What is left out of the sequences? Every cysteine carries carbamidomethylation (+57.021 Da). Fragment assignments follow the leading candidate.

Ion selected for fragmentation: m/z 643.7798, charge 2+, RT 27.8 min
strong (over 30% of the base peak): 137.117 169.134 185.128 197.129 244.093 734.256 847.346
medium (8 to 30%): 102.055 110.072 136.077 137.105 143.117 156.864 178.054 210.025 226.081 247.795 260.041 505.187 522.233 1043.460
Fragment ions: a1 102.055 | internal PV-CO 169.134 | y1 185.128 | internal PV 197.129 | b2-H2O 226.081 | b2 244.093 | y3 505.187 | y8^2 522.233 | y5 734.256 | y6 847.346 | y8 1043.460
Best hit: ENPVINDCCR(+10.01)
How sure: very strong, 99%
Other candidates: nothing close
Modifications: a heavy SILAC label on R10 | Mass error: +2.5 ppm | Intensity explained: 71% | Bond coverage: 5 of 9 | Protein match: TRPM8 channel-associated factor 1 (TCAF1, Q9Y4C2) | Location: 480-489 | Residues whose order the peaks leave open: E1-N2, P3-V4, N6-D7

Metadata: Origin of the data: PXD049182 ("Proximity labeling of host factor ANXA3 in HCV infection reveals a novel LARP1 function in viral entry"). SILAC-labeled Huh7.5 cells, biotin labeling, streptavidin pull-down of mixed light/heavy lysates, SDS-PAGE and in-gel trypsin digestion; nanoAcquity C18 60 min gradient, Q Exactive DDA top15 HCD. Recorded for this sample: organism: Homo sapiens; hepatitis C virus; strain: Huh7.5; material: cell lysate streptavidin pull-down; extract: biotinylated proteins, streptavidin enrichment, in-gel trypsin digest. Protein cleavage by trypsin. How were the spectra acquired? On Q Exactive, using HCD.